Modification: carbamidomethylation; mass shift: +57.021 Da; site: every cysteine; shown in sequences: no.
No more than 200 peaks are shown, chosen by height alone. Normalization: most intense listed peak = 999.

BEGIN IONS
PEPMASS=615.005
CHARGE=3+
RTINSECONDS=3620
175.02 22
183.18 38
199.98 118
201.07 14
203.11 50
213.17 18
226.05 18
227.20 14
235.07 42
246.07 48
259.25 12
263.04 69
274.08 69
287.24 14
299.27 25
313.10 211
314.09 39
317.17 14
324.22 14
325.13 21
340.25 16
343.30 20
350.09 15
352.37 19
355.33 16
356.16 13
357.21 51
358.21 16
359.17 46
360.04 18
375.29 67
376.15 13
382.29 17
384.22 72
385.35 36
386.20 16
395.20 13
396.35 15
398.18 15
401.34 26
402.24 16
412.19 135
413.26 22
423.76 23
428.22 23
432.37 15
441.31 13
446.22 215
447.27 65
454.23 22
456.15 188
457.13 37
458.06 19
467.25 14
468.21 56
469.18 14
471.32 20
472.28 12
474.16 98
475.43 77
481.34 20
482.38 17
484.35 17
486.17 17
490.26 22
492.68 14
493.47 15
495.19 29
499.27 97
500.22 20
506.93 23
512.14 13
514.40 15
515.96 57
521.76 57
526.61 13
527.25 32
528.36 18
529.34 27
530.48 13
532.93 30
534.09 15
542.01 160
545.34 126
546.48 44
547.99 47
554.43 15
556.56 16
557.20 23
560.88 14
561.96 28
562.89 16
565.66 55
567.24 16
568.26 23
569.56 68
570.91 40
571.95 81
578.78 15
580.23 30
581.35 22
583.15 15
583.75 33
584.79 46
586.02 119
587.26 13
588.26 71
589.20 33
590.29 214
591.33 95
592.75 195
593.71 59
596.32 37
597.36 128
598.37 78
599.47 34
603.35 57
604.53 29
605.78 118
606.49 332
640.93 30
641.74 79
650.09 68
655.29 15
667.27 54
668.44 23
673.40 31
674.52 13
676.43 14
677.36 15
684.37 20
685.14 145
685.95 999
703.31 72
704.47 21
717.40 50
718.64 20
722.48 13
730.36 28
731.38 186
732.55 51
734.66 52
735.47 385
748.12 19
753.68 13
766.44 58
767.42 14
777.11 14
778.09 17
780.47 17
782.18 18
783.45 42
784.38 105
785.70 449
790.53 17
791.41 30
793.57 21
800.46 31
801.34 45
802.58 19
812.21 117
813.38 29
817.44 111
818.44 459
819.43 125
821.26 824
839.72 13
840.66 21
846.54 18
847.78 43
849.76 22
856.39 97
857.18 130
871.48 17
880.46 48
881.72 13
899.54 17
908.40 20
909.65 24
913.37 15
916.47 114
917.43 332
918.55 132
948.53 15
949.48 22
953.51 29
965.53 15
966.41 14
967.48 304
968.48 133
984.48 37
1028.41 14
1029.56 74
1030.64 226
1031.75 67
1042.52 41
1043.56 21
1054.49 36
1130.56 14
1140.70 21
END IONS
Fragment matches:
590.29,y6
703.31,y7
1042.52,y10
586.02,y11++
785.70,y15++
821.26,y16++
856.39,y17++
203.11,b2
274.08,b3
375.29,b4
474.16,b5
545.34,b6
673.40,b7
801.34,b8
1140.70,b11
456.15,b5-H2O
784.38,b8-NH3
446.22,a5
376.15,b4 M+1
457.13,b5-H2O M+1
546.48,b6 M+1
591.33,y6 M+1
674.52,b7 M+1
704.47,y7 M+1
1043.56,y10 M+1
Interpretation: MAATVAQKPELIGESAVK (99%)
Chemical formula: C80H139N21O26S
Calculated mass: 1841.9921 Da
Intensity explained: 24%
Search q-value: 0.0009
Protein match: Ribose import binding protein RbsB (HNR31_001291, A0A7W0BXG0)
Organism: Thermaerobacillus caldiproteolyticus
Observed mass: 1841.993 Da
Residues the ladder does not order: P9-L11, G13-K18

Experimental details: The sample material stems from Thermaerobacillus caldiproteolyticus. The digesting enzyme was trypsin. Instrument and fragmentation method: LTQ Orbitrap Elite, CID. MS2 resolution: low (0.5 m/z tolerance).